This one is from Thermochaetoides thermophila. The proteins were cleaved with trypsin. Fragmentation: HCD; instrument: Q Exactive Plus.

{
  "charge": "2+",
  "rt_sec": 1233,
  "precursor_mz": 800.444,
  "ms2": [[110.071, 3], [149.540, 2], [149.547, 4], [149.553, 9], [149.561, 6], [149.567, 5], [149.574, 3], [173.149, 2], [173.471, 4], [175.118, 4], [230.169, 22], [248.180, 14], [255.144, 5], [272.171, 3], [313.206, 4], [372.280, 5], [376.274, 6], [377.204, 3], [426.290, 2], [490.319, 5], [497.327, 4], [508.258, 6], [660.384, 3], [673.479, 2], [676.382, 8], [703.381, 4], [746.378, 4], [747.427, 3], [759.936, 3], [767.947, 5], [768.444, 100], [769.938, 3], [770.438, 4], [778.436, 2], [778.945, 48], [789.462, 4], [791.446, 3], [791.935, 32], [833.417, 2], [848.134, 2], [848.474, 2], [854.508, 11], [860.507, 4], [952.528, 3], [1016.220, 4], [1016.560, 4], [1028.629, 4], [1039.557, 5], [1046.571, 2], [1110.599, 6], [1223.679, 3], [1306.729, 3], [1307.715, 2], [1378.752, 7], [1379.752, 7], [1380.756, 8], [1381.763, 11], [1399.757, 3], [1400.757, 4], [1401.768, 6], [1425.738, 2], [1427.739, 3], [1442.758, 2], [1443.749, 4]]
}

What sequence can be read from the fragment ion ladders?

The precursor m/z of 800.444 at charge 2+ translates to a neutral mass of 1598.873 Da.

With water plus a proton (19.018) as the starting point, the y ladder from the C-terminus reads:
y1 376.274: +357.256 = K(+229.16)
y2 490.319: +114.045 = N
y? 676.382: +186.063 = possibly W, or A + D, or E + G
y? 789.462: +113.080 = L/I
y? 952.528: +163.066 = Y
y? 1039.557: +87.029 = S
y? 1110.599: +71.042 = A
y? 1223.679: +113.080 = L/I
Difference between MH+ and the last y ion: 376.20 = M(+15.99) with the terminal +229.16

Combined: [TMT6plex]-M[Oxidation]LASYL<186.063>NK[TMT6plex]. These steps give only the mass of each gap. Mass does not tell L from I, so L stands for either.

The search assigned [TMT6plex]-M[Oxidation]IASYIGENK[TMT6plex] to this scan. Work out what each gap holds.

The gap of 186.063 is GE, calculated 186.064.
Peptide mass: 1598.874 Da (calculated).

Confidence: firm, 99%
Annotation: 230.169 is tag ion, 376.274 is y1, 377.204 is b1, 426.290 is b2-CH4SO, 490.319 is y2, 497.327 is b3-CH4SO, 676.382 is y4, 768.444 is prec-CH4SO 2+, 789.462 is y5, 791.446 is prec-H2O 2+, 791.935 is prec-NH3 2+, 860.507 is b6-CH4SO, 952.528 is y6, 1039.557 is y7, 1046.571 is b8-CH4SO, 1110.599 is y8, 1223.679 is y9